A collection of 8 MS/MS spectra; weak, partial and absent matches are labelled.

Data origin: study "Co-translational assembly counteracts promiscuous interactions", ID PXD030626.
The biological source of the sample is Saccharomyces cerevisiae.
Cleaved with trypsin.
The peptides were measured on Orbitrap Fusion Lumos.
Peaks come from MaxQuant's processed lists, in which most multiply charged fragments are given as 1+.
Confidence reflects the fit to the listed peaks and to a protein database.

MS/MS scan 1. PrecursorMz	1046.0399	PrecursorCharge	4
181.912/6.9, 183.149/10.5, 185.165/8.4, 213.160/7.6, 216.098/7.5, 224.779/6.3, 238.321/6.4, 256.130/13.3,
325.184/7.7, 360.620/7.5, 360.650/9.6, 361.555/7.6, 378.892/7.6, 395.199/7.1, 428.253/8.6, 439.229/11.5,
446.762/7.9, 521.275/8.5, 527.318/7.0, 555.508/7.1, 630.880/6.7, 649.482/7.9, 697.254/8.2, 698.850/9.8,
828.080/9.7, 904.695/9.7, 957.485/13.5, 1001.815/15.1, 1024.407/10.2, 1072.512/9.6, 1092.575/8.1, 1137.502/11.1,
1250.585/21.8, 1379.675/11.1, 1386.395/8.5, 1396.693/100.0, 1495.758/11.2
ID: VLTNVALDNFTLPGTPGFPLNNVYQVPVQDHNSMDLLK
Reliability: 0.60
Assignments: 185.165 = a2, 213.160 = b2, 216.098 = internal TN, 256.130 = internal PGT, 428.253 = b4, 439.229 = internal PLNN, 527.318 = b5, 698.850 = y12^2, 957.485 = y8, 1072.512 = y9, 1379.675 = y12-17, 1396.693 = y12, 1495.758 = y13

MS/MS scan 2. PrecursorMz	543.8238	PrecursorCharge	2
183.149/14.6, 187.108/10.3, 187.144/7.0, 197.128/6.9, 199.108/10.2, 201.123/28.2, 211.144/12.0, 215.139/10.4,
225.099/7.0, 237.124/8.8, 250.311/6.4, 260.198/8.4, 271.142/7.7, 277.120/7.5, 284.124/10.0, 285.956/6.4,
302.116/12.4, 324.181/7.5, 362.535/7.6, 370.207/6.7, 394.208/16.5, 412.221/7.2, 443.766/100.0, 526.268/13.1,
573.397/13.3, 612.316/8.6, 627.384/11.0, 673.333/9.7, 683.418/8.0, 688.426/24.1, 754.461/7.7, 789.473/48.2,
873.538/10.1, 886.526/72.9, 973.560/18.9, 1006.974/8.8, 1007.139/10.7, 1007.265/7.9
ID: ISPTDISLLK
Reliability: 0.99
Chemical formula: C49H87N11O16; Share of listed intensity explained: 55%; Organism: Saccharomyces cerevisiae
Assignments: 199.108 = internal PT, 201.123 = b2, 260.198 = y2, 443.766 = y8^2, 573.397 = y5, 688.426 = y6, 789.473 = y7, 886.526 = y8, 973.560 = y9

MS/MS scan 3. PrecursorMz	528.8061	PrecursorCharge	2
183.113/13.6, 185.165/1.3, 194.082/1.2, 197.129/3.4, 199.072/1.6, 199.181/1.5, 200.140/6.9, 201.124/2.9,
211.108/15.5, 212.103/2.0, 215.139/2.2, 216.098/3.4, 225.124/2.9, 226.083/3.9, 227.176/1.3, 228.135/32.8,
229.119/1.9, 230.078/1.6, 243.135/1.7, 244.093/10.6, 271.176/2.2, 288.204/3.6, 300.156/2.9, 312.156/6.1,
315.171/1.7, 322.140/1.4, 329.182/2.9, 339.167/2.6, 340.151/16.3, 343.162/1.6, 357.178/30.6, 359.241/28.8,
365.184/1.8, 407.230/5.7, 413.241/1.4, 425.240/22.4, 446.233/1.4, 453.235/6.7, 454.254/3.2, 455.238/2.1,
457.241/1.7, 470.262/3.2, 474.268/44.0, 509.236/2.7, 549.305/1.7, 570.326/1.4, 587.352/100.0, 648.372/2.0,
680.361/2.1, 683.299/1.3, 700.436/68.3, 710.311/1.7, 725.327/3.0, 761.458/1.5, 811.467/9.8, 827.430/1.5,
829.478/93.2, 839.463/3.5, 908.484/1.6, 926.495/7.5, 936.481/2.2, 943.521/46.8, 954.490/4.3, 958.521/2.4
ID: LNELLDAIR
Reliability: 0.99
Chemical formula: C46H81N13O15; Share of listed intensity explained: 85%; Organism: Saccharomyces cerevisiae
Assignments: 199.181 = internal LL-28, 200.140 = a2, 201.124 = internal LD-28, 211.108 = b2-17, 215.139 = internal EL-28, 216.098 = internal NE-28, 225.124 = internal EL-18, 226.083 = internal NE-18, 227.176 = internal LL, 228.135 = b2, 229.119 = internal LD, 243.135 = internal EL, 244.093 = internal NE, 271.176 = y2-17, 288.204 = y2, 300.156 = internal LDA, 329.182 = a3, 339.167 = b3-18, 340.151 = b3-17, 357.178 = b3, 359.241 = y3, 413.241 = internal LLDA, 453.235 = b4-17, 457.241 = y4-17, 470.262 = b4, 474.268 = y4, 570.326 = y5-17, 587.352 = y5, 680.361 = b6-18, 700.436 = y6, 811.467 = y7-18, 829.478 = y7, 926.495 = y8-17, 943.521 = y8

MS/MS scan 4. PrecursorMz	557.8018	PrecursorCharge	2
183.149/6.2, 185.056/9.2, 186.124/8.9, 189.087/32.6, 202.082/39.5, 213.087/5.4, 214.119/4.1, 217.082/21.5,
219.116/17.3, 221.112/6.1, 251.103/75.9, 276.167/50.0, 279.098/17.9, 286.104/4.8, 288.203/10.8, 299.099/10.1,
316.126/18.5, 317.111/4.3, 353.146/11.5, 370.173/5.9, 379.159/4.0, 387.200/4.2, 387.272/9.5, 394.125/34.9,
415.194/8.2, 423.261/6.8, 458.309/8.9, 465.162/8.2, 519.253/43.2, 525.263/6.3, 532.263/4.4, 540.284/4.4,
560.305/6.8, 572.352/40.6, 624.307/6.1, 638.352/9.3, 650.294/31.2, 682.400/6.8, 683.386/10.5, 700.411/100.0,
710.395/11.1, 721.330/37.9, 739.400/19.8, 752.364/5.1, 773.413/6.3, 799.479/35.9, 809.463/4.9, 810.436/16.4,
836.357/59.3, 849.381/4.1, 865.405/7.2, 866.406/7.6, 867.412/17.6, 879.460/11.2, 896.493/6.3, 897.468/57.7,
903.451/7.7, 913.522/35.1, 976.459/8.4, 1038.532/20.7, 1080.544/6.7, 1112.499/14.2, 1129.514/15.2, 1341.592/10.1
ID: SNNVQNAVIR
Reliability: 0.99
Chemical formula: C45H79N17O16; Share of listed intensity explained: 30%; Organism: Saccharomyces cerevisiae
Assignments: 185.056 = b2-17, 202.082 = b2, 288.203 = y2, 299.099 = b3-17, 316.126 = b3, 387.200 = a4, 387.272 = y3, 415.194 = b4, 458.309 = y4, 572.352 = y5, 683.386 = y6-17, 700.411 = y6, 799.479 = y7, 896.493 = y8-17, 913.522 = y8

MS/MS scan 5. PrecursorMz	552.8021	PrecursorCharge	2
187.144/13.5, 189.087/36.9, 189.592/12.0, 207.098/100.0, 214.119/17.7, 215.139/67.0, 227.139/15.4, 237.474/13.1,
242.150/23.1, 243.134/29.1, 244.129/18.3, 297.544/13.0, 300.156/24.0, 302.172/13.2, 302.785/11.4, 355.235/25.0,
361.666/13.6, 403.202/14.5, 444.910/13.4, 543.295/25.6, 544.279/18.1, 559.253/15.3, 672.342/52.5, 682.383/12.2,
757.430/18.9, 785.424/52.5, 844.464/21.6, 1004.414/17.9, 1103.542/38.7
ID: IEGMLQLLTS
Reliability: 0.99
Chemical formula: C48H85N11O16S; Share of listed intensity explained: 64%; Organism: Saccharomyces cerevisiae
Assignments: 189.087 = y2-18, 207.098 = y2, 215.139 = a2, 242.150 = internal LQ, 243.134 = b2, 300.156 = b3, 302.172 = y3-18, 355.235 = internal LQL, 544.279 = b5, 672.342 = b6, 757.430 = a7, 785.424 = b7, 844.464 = y8-18

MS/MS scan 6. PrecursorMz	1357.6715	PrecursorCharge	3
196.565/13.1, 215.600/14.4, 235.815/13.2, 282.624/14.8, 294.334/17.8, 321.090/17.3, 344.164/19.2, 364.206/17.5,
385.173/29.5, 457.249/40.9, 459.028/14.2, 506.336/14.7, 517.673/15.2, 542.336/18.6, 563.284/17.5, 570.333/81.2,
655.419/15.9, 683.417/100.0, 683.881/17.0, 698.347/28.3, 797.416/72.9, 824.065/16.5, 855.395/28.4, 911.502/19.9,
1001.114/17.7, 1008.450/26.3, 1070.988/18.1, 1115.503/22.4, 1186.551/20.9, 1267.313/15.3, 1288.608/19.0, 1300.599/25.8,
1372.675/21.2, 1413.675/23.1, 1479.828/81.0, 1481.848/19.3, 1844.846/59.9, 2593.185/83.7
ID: IPM[+15.9949]VLIPATLSNNVPGTEYSLGSDTALNALM[+15.9949]EYCDVVK
Reliability: 0.90
Organism: Saccharomyces cerevisiae
Assignments: 344.164 = internal PM[+15.9949]V, 385.173 = internal PGTE, 457.249 = b4, 506.336 = b5-64, 542.336 = a5, 563.284 = y5, 570.333 = b5, 655.419 = a6, 683.417 = b6, 855.395 = y7, 1186.551 = y10, 1300.599 = y11, 1413.675 = y12, 1479.828 = b14, 1844.846 = y17

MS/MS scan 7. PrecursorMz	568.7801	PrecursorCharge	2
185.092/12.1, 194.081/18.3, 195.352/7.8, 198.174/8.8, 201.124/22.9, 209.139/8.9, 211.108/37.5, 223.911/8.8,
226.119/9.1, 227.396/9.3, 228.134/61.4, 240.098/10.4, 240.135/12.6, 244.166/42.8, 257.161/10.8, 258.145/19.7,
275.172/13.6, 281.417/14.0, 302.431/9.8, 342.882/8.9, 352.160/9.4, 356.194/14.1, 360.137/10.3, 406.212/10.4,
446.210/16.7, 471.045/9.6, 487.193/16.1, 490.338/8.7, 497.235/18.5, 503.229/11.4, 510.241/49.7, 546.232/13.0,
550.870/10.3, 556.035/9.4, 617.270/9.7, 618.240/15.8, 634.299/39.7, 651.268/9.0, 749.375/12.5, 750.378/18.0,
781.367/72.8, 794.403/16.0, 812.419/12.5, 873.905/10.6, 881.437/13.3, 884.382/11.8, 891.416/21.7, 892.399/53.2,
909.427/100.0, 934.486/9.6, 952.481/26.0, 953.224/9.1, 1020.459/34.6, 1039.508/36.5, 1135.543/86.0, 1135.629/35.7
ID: VQQFNNMQK
Reliability: 0.99
Chemical formula: C48H77N15O15S; Share of listed intensity explained: 41%; Organism: Saccharomyces cerevisiae
Assignments: 211.108 = b2-17, 228.134 = b2, 257.161 = y2-18, 258.145 = y2-17, 275.172 = y2, 356.194 = b3, 360.137 = internal NNM, 406.212 = y3, 503.229 = y4-17, 617.270 = y5-17, 634.299 = y5, 781.367 = y6, 892.399 = y7-17, 909.427 = y7, 1020.459 = y8-17

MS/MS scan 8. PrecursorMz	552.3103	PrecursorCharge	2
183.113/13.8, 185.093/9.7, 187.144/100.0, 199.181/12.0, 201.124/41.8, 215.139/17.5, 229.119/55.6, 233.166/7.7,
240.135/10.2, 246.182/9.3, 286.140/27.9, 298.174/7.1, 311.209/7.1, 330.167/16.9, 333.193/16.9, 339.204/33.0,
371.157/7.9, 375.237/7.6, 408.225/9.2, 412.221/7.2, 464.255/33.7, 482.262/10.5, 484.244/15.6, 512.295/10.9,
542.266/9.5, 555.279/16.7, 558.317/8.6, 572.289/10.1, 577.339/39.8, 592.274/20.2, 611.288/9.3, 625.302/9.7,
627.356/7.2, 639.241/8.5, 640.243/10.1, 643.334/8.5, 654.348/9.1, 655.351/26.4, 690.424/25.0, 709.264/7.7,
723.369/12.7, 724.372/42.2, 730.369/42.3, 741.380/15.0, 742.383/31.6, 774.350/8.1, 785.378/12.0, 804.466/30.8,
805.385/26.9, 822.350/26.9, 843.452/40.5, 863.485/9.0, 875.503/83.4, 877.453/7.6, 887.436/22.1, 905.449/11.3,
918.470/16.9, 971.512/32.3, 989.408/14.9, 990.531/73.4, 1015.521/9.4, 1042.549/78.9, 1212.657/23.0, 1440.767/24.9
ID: LDANLLSMVK
Reliability: 0.99
Chemical formula: C48H86N12O15S; Share of listed intensity explained: 28%; Organism: Saccharomyces cerevisiae
Assignments: 201.124 = a2, 229.119 = b2, 246.182 = y2, 464.255 = y4, 577.339 = y5, 690.424 = y6, 804.466 = y7, 875.503 = y8, 990.531 = y9